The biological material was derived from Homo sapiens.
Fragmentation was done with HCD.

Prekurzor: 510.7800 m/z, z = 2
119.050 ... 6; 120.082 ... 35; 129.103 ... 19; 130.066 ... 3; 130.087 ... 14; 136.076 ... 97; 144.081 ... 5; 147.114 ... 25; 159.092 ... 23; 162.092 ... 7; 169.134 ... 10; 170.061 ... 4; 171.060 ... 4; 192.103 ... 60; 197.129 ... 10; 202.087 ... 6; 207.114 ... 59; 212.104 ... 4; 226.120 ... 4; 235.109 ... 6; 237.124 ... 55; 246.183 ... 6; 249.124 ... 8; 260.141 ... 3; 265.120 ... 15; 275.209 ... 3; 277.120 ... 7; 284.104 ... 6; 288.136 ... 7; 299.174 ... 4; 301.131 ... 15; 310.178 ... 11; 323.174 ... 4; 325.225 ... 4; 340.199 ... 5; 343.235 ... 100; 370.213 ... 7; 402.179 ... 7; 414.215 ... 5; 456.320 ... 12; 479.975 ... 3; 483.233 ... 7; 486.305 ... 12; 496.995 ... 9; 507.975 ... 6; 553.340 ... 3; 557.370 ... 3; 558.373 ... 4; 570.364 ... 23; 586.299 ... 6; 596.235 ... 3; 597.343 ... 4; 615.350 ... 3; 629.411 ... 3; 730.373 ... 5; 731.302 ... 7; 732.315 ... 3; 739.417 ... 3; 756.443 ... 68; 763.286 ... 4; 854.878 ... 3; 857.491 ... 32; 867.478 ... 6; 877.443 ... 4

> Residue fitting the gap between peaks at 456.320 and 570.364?
Difference 114.044, in line with asparagine (N) (residue mass 114.043).

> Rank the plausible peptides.
YTWNIPVK
Chance of being right: 99%

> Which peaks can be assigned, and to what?
343.235: y3 | 136.076: Imm-Y | 756.443: y6 | 237.124: a2 | 857.491: y7 | 147.114: y1 | 570.364: y5 | 159.092: Imm-W | 129.103: y1-H2O | 265.120: b2 | 301.131: WN internal | 130.087: y1-NH3 | 456.320: y4 | 169.134: PV-CO internal | 197.129: PV internal | 402.179: TWN internal | 288.136: TW internal | 370.213: y6-NH3++ | 246.183: y2 | 414.215: WNI internal | 325.225: y3-H2O | 553.340: y5-NH3 | 739.417: y6-NH3 | 260.141: TW-CO internal

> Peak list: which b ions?
b2.

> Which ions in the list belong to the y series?
y1, y2, y3, y4, y5, y6 and y7.

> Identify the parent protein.
Glutamyl aminopeptidase (ENPEP, Q07075), residues 577 to 584.

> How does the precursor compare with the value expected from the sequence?
Referenced to the computed m/z of 510.7793, the error is +1.4 ppm.